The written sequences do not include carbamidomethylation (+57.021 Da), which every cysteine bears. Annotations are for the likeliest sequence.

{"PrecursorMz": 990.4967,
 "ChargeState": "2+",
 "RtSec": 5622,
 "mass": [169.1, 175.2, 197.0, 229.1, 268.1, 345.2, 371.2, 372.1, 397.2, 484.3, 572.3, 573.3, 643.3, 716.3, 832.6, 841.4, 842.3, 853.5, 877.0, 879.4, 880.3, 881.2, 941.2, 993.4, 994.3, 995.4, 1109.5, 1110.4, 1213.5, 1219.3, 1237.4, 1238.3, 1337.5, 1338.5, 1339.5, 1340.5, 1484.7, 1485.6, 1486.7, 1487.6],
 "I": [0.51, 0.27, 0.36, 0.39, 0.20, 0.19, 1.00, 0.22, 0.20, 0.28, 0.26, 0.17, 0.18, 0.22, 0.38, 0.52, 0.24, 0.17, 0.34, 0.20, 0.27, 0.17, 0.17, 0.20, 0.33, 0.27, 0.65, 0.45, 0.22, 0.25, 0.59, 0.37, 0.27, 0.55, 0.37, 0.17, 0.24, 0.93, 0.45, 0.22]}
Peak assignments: 175.2 y1; 371.2 y3; 484.3 y4; 716.3 y6; 879.4 y7; 993.4 y8; 1337.5 y11; 1484.7 y12; 841.4 y14^2; 229.1 b2; 397.2 b4; 643.3 b6; 372.1 y3 isotope
Proposed sequence: LDAPVFTQDNYTMLPVR [99%]
Modifications: none | Bonds covered: 11 of 16 | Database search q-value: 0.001 | From protein: Copper amine oxidase domain protein (HMPREF0389_01225, D6GSY8) | Protein positions: 601-617 | Taxon: Filifactor alocis

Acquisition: The specimen is from Filifactor alocis. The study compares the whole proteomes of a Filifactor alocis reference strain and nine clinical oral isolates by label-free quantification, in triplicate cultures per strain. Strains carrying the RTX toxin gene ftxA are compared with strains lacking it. Plate-grown cells (FAA, anaerobic, 3 days) suspended in PBS, digested with PreOmics iST kit; nano-LC C18 (EASY-Spray) 110 min gradient, Orbitrap Fusion DDA, HCD ion trap MS/MS; pooled reference sample for Progenesis label-free quantification. Recorded for this sample: material: cells; medium: fastidious anaerobe agar; time: 3 days; extract: tryptic digest (PreOmics iST). Digestion enzyme: trypsin. Instrument: Orbitrap Fusion, HCD. MS2 resolution: low (0.5 m/z tolerance).